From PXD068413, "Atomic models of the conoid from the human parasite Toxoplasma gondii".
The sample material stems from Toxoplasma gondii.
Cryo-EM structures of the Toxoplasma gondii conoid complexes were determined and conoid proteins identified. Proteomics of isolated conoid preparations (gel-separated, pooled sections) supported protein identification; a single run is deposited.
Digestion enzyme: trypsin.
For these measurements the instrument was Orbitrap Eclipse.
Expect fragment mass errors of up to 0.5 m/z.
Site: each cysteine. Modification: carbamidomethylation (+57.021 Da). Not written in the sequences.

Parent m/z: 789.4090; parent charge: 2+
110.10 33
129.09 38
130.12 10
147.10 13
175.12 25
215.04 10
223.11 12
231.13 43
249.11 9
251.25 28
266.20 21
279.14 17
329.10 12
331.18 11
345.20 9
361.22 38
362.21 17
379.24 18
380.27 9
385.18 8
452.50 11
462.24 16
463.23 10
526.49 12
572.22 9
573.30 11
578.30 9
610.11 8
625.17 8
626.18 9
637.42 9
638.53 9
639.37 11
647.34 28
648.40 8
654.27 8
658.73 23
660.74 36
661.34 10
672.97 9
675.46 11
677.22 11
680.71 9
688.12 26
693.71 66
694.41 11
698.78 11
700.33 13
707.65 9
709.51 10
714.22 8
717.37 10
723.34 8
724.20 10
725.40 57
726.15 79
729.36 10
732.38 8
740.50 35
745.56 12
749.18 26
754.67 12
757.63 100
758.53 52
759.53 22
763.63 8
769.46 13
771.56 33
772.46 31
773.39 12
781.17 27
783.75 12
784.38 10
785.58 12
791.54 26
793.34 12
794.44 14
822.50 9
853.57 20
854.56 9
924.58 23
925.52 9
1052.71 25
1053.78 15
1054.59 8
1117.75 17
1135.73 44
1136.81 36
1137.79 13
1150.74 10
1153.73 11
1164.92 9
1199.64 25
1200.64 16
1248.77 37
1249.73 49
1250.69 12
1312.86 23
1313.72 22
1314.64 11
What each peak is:
175.12,y1 +R
361.22,y3 +VS
639.37,y5 +YD
740.50,y6 +T
853.57,y7 +L
924.58,y8 +A
1199.64,y10 +M(ox)Q
266.20,b2 +KH
379.24,b3 +L
654.27,b5 +M(ox)Q
725.40,b6 +A
723.34,y6-17
249.11,b2-17
637.42,b5-17
110.10,immonium H
854.56,y7 13C
925.52,y8 13C
Rank 1: KHLM(ox)QALTYDVSR (99%)
Modified residues: oxidation on M4
Molecular formula: C68H112N20O21S
Monoisotopic mass: 1576.8032 Da
Precursor mass error: +0.2 ppm
Share of listed intensity explained: 19%
Bonds covered: 8 of 12
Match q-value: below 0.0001
Protein: Fatty acyl-CoA desaturase, putative (TGME49_238950, S8F4W5)
Residues: 941-953